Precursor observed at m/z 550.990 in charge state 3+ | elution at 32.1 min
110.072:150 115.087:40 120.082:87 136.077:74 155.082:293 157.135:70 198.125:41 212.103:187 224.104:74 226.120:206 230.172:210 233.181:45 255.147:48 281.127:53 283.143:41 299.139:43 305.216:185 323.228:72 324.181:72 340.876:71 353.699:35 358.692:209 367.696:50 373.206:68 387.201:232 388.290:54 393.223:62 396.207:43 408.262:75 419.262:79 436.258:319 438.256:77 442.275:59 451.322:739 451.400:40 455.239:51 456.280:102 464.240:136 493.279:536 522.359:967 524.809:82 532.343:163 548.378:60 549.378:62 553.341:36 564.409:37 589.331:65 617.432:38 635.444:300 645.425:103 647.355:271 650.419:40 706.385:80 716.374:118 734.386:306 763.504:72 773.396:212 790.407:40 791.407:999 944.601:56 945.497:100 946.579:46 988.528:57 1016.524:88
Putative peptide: [TMTpro]-MGPGSGPGALAK[TMTpro]
How sure: high
Mods: a TMTpro tag on the N-terminus and a TMTpro tag on K12 | Precursor neutral mass: 1649.948 Da | Order not fixed by the main ion series: P3-G4, G8-A9
Assigned peaks: 155.082: internal GP | 212.103: internal GPG | 226.120: internal PGA | 283.143: internal GPGA | 299.139: internal GPGS | 305.216: tag ion | 408.262: a1 | 436.258: b1 | 451.322: y1 | 493.279: b2 | 522.359: y2 | 617.432: y3-H2O | 635.444: y3 | 647.355: b4 | 716.374: b5-H2O | 734.386: b5 | 763.504: y5 | 773.396: b6-H2O | 791.407: b6 | 988.528: a9 | 1016.524: b9

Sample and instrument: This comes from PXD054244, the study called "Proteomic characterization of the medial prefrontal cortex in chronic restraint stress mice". Organism: Mus musculus. Sample details: material: medial prefrontal cortex. The proteins had been digested by trypsin. Which instrument? Orbitrap Fusion Lumos.